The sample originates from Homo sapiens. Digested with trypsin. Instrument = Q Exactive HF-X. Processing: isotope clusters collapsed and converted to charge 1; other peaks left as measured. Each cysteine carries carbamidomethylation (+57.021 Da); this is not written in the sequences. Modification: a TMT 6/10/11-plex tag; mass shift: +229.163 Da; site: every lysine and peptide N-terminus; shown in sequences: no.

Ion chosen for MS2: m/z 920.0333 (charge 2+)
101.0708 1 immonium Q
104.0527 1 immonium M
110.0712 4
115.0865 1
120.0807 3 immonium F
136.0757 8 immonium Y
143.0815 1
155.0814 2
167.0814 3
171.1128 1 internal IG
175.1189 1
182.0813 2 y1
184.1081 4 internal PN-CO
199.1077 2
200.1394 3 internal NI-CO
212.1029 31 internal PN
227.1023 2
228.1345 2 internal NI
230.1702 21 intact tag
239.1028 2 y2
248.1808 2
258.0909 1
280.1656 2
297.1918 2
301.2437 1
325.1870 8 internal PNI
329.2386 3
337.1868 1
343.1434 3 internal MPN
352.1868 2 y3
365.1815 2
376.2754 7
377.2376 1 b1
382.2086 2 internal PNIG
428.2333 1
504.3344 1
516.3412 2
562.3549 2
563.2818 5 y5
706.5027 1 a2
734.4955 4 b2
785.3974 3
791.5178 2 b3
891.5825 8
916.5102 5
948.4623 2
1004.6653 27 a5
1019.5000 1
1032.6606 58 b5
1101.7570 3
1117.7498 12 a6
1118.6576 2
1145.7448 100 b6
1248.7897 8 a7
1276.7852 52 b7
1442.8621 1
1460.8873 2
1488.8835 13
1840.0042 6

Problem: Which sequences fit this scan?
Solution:
1. FKGQILMPNIGY [very strong]

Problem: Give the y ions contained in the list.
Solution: y1, y2, y3 and y5.

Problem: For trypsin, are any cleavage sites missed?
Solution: It contains 1, located after K2.

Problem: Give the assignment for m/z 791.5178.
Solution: Ion b3 is the peak at m/z 791.5178: the first 3 residues (FKG), charge 1+.

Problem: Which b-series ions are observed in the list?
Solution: b1, b2, b3, b5, b6 and b7.